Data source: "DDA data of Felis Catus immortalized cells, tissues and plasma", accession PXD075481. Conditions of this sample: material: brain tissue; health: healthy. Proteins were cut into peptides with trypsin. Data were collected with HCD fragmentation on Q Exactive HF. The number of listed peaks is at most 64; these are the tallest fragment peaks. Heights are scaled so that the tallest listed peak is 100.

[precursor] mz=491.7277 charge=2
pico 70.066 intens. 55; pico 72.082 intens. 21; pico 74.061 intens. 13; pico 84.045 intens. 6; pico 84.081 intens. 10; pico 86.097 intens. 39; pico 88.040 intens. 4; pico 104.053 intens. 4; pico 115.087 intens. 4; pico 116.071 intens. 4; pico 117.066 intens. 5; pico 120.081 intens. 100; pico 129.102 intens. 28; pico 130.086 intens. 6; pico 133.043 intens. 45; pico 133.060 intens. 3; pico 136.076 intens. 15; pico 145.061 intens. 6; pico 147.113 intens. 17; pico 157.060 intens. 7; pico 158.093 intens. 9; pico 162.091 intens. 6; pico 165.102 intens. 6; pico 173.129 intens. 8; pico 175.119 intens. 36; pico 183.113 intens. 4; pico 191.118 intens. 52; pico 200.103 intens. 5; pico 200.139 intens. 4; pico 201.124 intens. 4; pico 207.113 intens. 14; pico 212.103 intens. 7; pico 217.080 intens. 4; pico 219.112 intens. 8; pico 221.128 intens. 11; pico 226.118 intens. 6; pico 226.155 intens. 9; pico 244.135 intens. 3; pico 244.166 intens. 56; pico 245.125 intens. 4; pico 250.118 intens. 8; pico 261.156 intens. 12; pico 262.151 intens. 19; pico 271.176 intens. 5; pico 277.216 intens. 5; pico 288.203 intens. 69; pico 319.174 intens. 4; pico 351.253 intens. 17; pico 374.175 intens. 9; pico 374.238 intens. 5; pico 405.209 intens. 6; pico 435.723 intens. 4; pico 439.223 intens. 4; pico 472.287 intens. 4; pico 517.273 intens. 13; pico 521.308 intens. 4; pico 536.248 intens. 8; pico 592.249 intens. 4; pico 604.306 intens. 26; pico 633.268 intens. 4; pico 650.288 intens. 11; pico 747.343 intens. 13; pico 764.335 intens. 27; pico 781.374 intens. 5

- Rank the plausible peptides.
  AFC(cam)SGGDIR - 99%

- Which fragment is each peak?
  F immonium 120.08
y2 288.20
a2 191.12
C(cam) immonium 133.04
L/I immonium 86.10
y1 175.12
y7 764.34
y6 604.31
y5 517.27
y1-NH3 158.09
b2 219.11
int SG 145.06
y2-NH3 271.18
int SG-CO 117.07
D immonium 88.04